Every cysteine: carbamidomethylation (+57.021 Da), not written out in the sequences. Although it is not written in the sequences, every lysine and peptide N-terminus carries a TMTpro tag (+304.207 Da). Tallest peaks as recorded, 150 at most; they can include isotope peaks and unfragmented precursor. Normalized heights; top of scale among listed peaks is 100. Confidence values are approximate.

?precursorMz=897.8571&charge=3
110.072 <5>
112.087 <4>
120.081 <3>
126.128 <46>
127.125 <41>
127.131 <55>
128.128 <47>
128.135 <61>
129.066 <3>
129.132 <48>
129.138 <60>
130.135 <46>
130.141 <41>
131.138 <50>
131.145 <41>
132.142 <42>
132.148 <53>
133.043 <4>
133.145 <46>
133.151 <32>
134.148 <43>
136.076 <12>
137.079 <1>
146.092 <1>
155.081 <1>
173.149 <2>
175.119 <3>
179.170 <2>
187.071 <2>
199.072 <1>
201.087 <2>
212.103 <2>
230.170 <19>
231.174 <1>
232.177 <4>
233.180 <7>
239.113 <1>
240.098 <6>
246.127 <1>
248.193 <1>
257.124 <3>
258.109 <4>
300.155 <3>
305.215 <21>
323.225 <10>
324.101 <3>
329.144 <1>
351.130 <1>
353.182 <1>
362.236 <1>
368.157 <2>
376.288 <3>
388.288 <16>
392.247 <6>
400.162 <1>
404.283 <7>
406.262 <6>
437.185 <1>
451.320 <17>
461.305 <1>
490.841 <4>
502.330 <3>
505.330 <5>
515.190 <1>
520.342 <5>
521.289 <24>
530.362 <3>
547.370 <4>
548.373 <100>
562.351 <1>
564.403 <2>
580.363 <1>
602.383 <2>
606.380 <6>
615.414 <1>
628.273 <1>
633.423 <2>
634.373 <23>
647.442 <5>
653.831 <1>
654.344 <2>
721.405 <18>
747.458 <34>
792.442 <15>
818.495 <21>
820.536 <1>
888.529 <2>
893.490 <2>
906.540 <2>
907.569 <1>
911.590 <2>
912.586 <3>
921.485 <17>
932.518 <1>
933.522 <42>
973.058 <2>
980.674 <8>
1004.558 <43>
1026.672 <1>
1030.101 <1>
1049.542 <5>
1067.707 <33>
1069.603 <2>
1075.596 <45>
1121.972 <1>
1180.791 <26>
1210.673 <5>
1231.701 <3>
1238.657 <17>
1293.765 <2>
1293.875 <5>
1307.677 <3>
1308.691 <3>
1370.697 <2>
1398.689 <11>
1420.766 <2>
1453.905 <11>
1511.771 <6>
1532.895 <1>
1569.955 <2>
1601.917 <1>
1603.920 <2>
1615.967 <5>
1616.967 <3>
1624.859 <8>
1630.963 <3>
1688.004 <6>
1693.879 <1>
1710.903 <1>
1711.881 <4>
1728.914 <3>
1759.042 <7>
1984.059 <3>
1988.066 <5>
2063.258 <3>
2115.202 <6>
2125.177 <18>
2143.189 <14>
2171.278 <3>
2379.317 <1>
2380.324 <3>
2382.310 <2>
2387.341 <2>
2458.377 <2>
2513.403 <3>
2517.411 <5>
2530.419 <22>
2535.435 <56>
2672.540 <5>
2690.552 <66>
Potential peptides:
  TDILADAAYCILSKPK: confident
Modifications: only the fixed ones | Monoisotopic mass: 2690.5499 Da | Precursor error: -0.1 ppm | Intensity explained: 74% | Bonds covered: 15 of 15 | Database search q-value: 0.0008 | Observed mass: 2690.549 Da | Stretches of unproven order: none
Peaks accounted for:
126.128	tag reporter
127.125	tag reporter
127.131	tag reporter
128.128	tag reporter
128.135	tag reporter
129.132	tag reporter
129.138	tag reporter
130.135	tag reporter
130.141	tag reporter
131.138	tag reporter
131.145	tag reporter
132.142	tag reporter
132.148	tag reporter
133.043	imm C(cam)
133.145	tag reporter
133.151	tag reporter
134.148	tag reporter
136.076	imm Y
137.079	imm Y iso1
187.071	internal AD
258.109	internal ADA
300.155	internal LAD
305.215	tag ion
324.101	internal YC
329.144	internal ADAA
406.262	b1
437.185	internal YCI
451.320	y1
490.841	y3^2
502.330	internal SK-H2O
520.342	internal SK
521.289	b2
530.362	y2-H2O
548.373	y2
606.380	a3
615.414	internal LSK-H2O
633.423	internal LSK
634.373	b3
647.442	y6^2
747.458	b4
818.495	b5
933.522	b6
973.058	y12^2
980.674	y3
1004.558	b7
1067.707	y4
1075.596	b8
1180.791	y5
1210.673	a9
1238.657	b9
1293.875	y6
1370.697	a10
1398.689	b10
1453.905	y7
1511.771	b11
1624.859	b12
1688.004	y9
1693.879	b13-H2O
1711.881	b13
1759.042	y10
2171.278	y14

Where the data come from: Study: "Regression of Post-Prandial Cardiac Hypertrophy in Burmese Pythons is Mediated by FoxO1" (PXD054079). The sample is from Python bivittatus. Recorded for this sample: material: heart ventricle tissue; mixed: pooled feeding timepoints (TMT multiplex). The protein sample was treated with trypsin for digestion. Measurements were performed with Q Exactive HF-X as the instrument. The software merged each recognised isotope cluster into one peak at charge 1.